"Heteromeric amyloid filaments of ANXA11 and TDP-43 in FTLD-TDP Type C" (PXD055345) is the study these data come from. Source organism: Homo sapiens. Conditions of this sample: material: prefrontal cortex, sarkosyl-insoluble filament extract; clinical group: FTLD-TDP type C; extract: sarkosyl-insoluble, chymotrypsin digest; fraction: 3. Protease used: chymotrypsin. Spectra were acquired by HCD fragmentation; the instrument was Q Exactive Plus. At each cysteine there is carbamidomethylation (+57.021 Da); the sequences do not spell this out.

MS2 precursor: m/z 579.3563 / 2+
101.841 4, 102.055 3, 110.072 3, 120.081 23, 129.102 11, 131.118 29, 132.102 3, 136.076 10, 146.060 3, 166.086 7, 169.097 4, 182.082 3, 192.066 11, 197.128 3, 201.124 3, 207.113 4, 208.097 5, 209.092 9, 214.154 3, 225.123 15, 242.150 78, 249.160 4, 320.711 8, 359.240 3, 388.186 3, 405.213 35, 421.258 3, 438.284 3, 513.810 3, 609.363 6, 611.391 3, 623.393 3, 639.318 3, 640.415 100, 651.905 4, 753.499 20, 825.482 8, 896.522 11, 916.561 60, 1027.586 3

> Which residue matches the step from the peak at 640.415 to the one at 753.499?
The peaks are 113.084 apart, matching leucine or isoleucine (L/I) with residue mass 113.084.

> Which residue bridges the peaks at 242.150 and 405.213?
Delta = 163.063; match: tyrosine (Y) (residue mass 163.063).

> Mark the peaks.
y1 +L 132.10; y3 +RA 359.24; y6 +PAI 640.42; y6(2+) 320.71; y7 +L 753.50; y8 +Y 916.56; b2 +LQ 242.15; b3 +Y 405.21; b9(2+) 513.81; y6-17 623.39; y9-17 1027.59; b2-17 225.12; b3-17 388.19; a2 214.15; PA internal 169.10; PAIR internal 438.28; immonium Y 136.08

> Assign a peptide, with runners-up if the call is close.
LQYLPAIRAL
Match confidence: high